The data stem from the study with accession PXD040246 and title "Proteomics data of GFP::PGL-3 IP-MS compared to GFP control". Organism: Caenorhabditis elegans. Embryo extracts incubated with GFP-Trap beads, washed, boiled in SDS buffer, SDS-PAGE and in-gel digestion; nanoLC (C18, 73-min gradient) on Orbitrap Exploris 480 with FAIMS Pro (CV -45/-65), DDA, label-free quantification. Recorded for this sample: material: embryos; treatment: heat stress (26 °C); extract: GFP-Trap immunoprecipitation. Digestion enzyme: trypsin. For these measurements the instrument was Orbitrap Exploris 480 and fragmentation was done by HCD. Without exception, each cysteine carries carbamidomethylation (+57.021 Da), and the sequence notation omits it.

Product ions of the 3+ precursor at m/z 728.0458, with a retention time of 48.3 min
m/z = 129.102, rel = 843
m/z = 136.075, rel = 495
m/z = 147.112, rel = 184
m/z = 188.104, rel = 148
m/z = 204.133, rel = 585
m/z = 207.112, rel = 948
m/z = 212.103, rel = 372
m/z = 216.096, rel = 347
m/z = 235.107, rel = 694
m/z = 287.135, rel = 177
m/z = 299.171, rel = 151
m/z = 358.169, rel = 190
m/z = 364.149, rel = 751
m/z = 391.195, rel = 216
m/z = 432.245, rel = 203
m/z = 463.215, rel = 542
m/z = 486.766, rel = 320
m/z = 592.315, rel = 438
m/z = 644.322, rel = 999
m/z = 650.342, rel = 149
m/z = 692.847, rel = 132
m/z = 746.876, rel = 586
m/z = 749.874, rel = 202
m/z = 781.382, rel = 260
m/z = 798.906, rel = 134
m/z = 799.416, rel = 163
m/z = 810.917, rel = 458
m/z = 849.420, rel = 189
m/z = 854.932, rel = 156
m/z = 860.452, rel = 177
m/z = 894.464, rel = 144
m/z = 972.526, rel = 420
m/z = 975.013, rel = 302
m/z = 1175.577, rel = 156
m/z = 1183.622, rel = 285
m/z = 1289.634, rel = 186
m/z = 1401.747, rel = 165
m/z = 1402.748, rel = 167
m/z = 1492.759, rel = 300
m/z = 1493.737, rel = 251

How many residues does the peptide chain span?
The peptide is 19 residues long.

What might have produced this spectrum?
AYEVVKPLCDLLHPDVEGK
Chance of being right: 99%
Other candidates: none

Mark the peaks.
644.322 is y6; 207.112 is a2; 129.102 is y1-18; 364.149 is b3; 235.107 is b2; 746.876 is y13^2; 204.133 is y2; 463.215 is b4; 136.075 is Imm-Y; 810.917 is y14^2; 1492.759 is y13; 781.382 is y7; 391.195 is y7^2; 432.245 is y4; 147.112 is y1; 860.452 is y15^2; 1402.748 is b12 M+1; 1401.747 is b12; 1175.577 is b10; 894.464 is y8